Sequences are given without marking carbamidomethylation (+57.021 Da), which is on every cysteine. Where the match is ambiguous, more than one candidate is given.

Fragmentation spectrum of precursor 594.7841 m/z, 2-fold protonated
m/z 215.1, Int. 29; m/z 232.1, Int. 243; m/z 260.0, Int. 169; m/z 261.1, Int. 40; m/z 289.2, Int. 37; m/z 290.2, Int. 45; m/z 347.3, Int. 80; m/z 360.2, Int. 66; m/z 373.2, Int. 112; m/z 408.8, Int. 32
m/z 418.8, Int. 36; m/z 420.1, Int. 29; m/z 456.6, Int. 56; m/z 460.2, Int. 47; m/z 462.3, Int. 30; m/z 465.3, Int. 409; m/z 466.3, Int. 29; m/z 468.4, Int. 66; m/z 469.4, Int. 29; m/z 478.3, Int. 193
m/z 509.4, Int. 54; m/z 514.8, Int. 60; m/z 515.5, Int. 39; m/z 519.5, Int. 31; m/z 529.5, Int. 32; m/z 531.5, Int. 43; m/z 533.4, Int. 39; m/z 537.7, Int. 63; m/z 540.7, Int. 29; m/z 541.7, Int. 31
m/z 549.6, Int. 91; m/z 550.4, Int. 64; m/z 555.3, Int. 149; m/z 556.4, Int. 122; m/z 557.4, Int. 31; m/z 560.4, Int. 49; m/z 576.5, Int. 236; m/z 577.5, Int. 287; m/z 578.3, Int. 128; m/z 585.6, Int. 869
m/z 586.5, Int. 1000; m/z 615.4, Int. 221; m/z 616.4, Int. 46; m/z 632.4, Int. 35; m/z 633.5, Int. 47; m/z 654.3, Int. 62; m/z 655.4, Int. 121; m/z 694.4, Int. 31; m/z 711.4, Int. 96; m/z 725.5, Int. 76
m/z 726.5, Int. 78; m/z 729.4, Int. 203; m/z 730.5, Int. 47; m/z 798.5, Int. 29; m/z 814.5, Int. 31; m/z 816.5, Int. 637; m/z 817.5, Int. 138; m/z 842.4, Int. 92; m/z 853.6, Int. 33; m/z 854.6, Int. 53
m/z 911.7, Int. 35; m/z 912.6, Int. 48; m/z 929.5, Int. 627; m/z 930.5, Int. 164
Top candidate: CVLSNHMTAR (confidence 99%)
Modifications: only the fixed ones
Chemical formula: C47H81N17O15S2
Calculated mass: 1187.5539 Da
Precursor error: -0.3 ppm
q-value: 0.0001
Organism: Bacillus subtilis
Neutral mass: 1187.554 Da
Order not shown by the fragments: T8-R10
Ion assignments: precursor-H2O++ (585.6); y7+ (816.5); y8+ (929.5); y8++ (465.3); a2+ (232.1); y5+ (615.4); y6+ (729.4); y4+ (478.3); b2+ (260.0); y8+ M+1 (930.5); y7+ M+1 (817.5); b3+ (373.2); b6+ (711.4); b7+ (842.4); y3+ (347.3); y9++ (514.8); y8-NH3+ (912.6); b4+ (460.2); y6+ M+1 (730.5); y5+ M+1 (616.4); y7++ (408.8); b6-NH3+ (694.4); y7-H2O+ (798.5)

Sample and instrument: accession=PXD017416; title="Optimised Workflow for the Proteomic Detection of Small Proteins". organism=Bacillus subtilis subsp. subtilis str. 168. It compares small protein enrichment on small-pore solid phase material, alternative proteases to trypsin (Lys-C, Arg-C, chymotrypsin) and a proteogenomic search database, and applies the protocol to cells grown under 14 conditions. Conditions of this sample: strain: 168 trp+; material: cells; extract: trypsin digest; method: LTQ Orbitrap Elite, CID. Proteolytic enzyme: trypsin. The experiment used CID for fragmentation. Fragment tolerance: 0.5 m/z.